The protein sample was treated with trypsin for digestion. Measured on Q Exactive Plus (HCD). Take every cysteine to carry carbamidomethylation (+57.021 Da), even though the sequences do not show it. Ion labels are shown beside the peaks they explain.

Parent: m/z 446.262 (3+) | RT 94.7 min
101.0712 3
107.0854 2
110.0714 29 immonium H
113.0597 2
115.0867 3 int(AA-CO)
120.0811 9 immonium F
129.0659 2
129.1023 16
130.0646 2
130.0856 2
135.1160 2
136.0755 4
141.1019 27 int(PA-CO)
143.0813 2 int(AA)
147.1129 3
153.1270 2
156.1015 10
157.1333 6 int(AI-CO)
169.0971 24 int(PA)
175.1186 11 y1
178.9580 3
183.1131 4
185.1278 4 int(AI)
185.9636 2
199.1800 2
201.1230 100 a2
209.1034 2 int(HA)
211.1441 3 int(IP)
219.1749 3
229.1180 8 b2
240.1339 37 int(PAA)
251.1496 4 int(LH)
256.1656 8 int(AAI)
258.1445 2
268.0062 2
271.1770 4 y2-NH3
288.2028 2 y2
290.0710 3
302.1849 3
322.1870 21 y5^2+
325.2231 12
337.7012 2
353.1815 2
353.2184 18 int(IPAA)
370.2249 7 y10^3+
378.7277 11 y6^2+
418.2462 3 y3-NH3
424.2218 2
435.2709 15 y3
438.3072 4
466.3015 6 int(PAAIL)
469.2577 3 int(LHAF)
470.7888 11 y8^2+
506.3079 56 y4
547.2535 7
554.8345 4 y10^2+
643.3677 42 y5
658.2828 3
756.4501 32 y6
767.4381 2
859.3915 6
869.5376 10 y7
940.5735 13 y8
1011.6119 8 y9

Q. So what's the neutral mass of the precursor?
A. 1335.764 Da. Working: subtract the proton mass 1.00728 from the m/z, then multiply by 3.

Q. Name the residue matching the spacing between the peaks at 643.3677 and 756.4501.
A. The two peaks differ by 113.0824; this matches leucine or isoleucine (L/I), residue mass 113.0841.

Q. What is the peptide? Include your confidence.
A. DIPAAILHAFLR
How sure: 99%
Alternative assignments: none